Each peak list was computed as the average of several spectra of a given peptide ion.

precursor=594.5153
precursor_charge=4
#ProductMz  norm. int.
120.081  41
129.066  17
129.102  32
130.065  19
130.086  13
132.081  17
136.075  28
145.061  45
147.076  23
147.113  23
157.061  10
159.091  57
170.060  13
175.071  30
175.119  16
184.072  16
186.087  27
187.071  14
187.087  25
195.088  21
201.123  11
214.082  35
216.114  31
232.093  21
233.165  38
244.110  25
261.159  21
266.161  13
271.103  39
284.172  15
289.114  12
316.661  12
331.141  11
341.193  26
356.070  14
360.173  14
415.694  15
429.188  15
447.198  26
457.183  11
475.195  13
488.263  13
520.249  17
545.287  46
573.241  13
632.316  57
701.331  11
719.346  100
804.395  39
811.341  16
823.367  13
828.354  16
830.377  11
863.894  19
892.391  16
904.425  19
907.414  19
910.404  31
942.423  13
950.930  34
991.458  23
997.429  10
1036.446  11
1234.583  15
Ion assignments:
ion	m/z
y1 +K	147.113
y2 +H	284.172
y3 +G	341.193
y4 +F	488.263
y5 +G	545.287
y6 +S	632.316
y6 2+	316.661
y7 +S	719.346
y7 2+	360.173
y9 +GQ	904.425
y10 +S	991.458
y13 +GSV	1234.583
y18 2+	863.894
y19 2+ +S	907.414
y20 2+ +S	950.930
b2 +SG	145.061
b3 +S	232.093
b4 +G	289.114
b5 +W	475.195
y1-H2O	129.102
y1-NH3	130.086
y2-H2O	266.161
y7-H2O	701.331
y8-NH3	830.377
y8-NH3 2+	415.694
y20-NH3 2+	942.423
b3-H2O	214.082
b4-H2O	271.103
b5-H2O	457.183
a5	447.198
int(SS-CO)	147.076
int(SS-H2O)	157.061
int(SS)	175.071
int(GQ)	186.087
int(HG)	195.088
int(GW-CO)	216.114
int(GW)	244.110
int(SGW)	331.141
imm(F)	120.081
imm(W)	159.091
Candidates, best first: {"SGSGWSSSNGPHGSVSGQSSGFGHK": "99%"}
Elemental formula: C98H143N33O37
Calculated monoisotopic mass: 2374.0323 Da
Bonds covered: 16 of 24
From protein: Hornerin (HRNR, Q86YZ3)
Protein positions: 680-704
Organism: Homo sapiens
Residues whose order the peaks leave open: S1-G2, S8-H12, G13-V15, G17-Q18

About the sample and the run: The sample comes from Homo sapiens. Precursor fragmentation: HCD.